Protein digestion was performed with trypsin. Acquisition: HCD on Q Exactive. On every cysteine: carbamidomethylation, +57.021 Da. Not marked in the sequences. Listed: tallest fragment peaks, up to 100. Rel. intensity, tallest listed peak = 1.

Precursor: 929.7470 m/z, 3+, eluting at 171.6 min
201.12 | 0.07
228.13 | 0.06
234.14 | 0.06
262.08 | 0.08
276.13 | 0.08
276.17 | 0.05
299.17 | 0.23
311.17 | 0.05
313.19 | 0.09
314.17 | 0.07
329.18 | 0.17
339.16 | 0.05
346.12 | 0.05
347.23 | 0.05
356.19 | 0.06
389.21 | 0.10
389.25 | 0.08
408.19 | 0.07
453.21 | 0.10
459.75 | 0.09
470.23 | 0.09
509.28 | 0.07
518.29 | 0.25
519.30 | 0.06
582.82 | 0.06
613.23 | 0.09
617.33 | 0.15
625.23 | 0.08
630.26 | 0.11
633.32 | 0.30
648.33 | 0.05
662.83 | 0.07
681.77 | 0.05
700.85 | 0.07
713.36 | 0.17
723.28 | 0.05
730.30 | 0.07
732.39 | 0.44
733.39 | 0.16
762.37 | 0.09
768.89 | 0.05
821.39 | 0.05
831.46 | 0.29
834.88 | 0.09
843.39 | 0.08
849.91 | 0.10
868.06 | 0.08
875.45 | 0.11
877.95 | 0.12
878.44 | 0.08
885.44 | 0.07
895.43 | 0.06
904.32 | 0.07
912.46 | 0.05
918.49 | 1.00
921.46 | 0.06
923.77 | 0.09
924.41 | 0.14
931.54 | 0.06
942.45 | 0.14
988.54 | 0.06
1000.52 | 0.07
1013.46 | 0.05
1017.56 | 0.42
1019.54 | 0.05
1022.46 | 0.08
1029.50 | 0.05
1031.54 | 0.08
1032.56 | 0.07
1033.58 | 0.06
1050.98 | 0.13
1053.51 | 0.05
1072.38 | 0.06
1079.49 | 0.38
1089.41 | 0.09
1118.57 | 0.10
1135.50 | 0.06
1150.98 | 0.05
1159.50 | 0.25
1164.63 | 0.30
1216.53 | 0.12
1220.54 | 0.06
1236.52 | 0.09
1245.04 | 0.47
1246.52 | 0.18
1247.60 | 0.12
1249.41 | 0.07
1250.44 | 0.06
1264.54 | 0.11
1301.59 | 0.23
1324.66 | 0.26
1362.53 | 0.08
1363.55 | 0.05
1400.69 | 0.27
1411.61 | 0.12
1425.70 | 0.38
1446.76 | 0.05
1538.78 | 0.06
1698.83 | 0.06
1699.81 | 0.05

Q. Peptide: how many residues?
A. Residue count: 26.

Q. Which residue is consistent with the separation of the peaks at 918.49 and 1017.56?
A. The spacing of 99.07 matches valine (V), whose residue mass is 99.07.

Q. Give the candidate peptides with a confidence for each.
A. GQLGNCGGCGQCITCFVSVVDEGGKK
Conf.: near certain

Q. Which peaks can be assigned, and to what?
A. y(4) at 389.25, y(5) at 518.29, y(6) at 633.32, y(7) at 732.39, y(8) at 831.46, y(9) at 918.49, y(9)^2 at 459.75, y(10) at 1017.56, y(10)^2 at 509.28, y(11) at 1164.63, y(11)^2 at 582.82, y(12) at 1324.66, y(12)^2 at 662.83, y(13) at 1425.70, y(13)^2 at 713.36, y(14) at 1538.78, y(15) at 1698.83, y(15)^2 at 849.91, y(17)^2 at 942.45, y(18)^2 at 1022.46, y(19)^2 at 1050.98, y(20)^2 at 1079.49, y(21)^2 at 1159.50, y(22)^2 at 1216.53, y(23)^2 at 1245.04, y(24)^2 at 1301.59, y(24)^3 at 868.06, b(3) at 299.17, b(4) at 356.19, b(5) at 470.23, b(6) at 630.26, b(11) at 1089.41, b(13) at 1362.53, y(10)-17 at 1000.52, y(18)-18^2 at 1013.46, y(21)-17^2 at 1150.98, y(23)-17^2 at 1236.52, b(4)-17 at 339.16, b(5)-17 at 453.21, b(6)-17 at 613.23, b(11)-17 at 1072.38, int TC at 262.08, int VVD at 314.17, int CGQ at 346.12